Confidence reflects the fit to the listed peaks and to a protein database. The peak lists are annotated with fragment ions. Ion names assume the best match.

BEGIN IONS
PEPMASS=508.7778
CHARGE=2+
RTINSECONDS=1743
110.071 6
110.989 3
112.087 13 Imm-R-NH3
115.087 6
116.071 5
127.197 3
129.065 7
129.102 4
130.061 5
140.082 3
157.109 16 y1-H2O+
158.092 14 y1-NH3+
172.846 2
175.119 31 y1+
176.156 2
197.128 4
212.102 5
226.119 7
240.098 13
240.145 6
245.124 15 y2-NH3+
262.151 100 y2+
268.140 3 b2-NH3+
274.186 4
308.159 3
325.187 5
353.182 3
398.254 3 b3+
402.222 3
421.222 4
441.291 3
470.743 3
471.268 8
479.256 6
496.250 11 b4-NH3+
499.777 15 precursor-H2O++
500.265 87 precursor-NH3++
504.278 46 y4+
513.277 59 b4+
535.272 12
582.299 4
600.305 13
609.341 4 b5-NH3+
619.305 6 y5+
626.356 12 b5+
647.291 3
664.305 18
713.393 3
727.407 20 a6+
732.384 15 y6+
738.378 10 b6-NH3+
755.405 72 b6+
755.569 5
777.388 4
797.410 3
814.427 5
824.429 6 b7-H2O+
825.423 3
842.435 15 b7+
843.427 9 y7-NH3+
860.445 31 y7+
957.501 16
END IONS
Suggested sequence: RQLDLESR (0.99)
Mods: none; Molecular formula: C41H73N15O15; Mass error: -0.0 ppm; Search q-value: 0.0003; Source protein: CAHS4 (RvY_00868-1, A0A1D1UP25); Position in protein: 164-171; Measured neutral mass: 1015.541 Da

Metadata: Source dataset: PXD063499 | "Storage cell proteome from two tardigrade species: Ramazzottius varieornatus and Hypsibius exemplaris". The study covers Ramazzottius varieornatus and Hypsibius exemplaris. Experimental condition: material: storage cells; treatment: starved 48 h. Digestion was done with trypsin. Spectra were recorded on Orbitrap Exploris 480 using HCD fragmentation.